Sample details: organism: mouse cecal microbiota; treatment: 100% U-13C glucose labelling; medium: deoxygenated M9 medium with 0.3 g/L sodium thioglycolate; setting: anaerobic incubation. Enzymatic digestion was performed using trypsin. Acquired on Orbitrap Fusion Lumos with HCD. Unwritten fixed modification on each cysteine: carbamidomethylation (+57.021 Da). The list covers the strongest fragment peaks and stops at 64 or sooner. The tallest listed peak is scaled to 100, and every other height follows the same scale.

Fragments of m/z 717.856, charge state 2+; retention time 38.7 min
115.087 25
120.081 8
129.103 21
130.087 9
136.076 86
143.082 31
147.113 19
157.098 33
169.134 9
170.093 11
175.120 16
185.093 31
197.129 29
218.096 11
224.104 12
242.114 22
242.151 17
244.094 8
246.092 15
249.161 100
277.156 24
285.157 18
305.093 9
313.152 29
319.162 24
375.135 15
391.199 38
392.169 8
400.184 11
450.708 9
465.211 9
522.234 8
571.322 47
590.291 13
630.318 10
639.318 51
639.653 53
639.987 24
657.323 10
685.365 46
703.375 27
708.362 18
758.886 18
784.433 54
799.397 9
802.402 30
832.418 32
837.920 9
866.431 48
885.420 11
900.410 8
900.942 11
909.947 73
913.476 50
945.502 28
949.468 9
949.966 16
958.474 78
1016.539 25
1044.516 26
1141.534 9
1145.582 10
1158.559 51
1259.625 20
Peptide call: YINMEVNPGIER
Est. probability: 0.99
Mods: none
Calculated monoisotopic mass: 1433.6973 Da
Share of listed intensity explained: 35%
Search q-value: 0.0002
Residues the ladder does not order: Y1-I2, P8-E11
Assignments:
115.087 25 ?
120.081 8 ?
129.103 21 ?
130.087 9 ?
136.076 86 imm(Y)
143.082 31 ?
147.113 19 ?
157.098 33 ?
169.134 9 ?
170.093 11 ?
175.120 16 y(1)
185.093 31 ?
197.129 29 ?
218.096 11 ?
224.104 12 ?
242.114 22 ?
242.151 17 ?
244.094 8 ?
246.092 15 ?
249.161 100 a(2)
277.156 24 b(2)
285.157 18 ?
305.093 9 ?
313.152 29 ?
319.162 24 ?
375.135 15 internal-NME
391.199 38 b(3)
392.169 8 ?
400.184 11 ?
450.708 9 ?
465.211 9 ?
522.234 8 b(4)
571.322 47 y(5)
590.291 13 ?
630.318 10 ?
639.318 51 ?
639.653 53 ?
639.987 24 ?
657.323 10 ?
685.365 46 y(6)
703.375 27 ?
708.362 18 ?
758.886 18 ?
784.433 54 y(7)
799.397 9 ?
802.402 30 ?
832.418 32 ?
837.920 9 ?
866.431 48 ?
885.420 11 ?
900.410 8 ?
900.942 11 ?
909.947 73 ?
913.476 50 y(8)
945.502 28 ?
949.468 9 ?
949.966 16 ?
958.474 78 ?
1016.539 25 ?
1044.516 26 y(9)
1141.534 9 y(10)-NH3
1145.582 10 ?
1158.559 51 y(10)
1259.625 20 ?